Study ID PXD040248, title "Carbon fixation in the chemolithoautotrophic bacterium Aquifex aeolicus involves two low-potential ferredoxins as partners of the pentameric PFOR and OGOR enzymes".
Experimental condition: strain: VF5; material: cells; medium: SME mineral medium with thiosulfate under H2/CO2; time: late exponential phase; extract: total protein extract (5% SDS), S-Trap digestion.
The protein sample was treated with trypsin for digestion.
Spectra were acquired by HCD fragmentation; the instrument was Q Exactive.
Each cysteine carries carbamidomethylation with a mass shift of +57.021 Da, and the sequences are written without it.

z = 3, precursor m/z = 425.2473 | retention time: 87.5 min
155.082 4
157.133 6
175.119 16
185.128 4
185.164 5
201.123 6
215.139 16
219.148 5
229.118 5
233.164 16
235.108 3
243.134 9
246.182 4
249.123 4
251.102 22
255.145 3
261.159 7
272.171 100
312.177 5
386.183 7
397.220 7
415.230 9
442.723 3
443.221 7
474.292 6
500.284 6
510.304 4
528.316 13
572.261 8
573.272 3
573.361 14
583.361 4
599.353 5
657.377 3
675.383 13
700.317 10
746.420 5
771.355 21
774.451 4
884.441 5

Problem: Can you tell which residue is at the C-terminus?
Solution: It is arginine (R).

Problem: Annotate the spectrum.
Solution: 175.12 = y1, 272.17 = y2, 500.28 = y4, 599.35 = y5, 746.42 = y6, 415.23 = b4, 528.32 = b5, 675.38 = b6, 774.45 = b7, 255.15 = y2-NH3, 397.22 = b4-H2O, 510.30 = b5-H2O, 657.38 = b6-H2O, 201.12 = internal ID-CO, 215.14 = internal TL, 229.12 = internal ID, 233.16 = internal LF-CO, 261.16 = internal LF

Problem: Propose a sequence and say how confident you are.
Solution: KGQTLFVIDPR
Assignment confidence: 0.99
Further peaks fit a co-eluting peptide: LEFLAQEMHR (3+), giving 243.13 = b2, 312.18 = y2, 443.22 = y3, 572.26 = y4, 700.32 = y5, 771.36 = y6, 884.44 = y7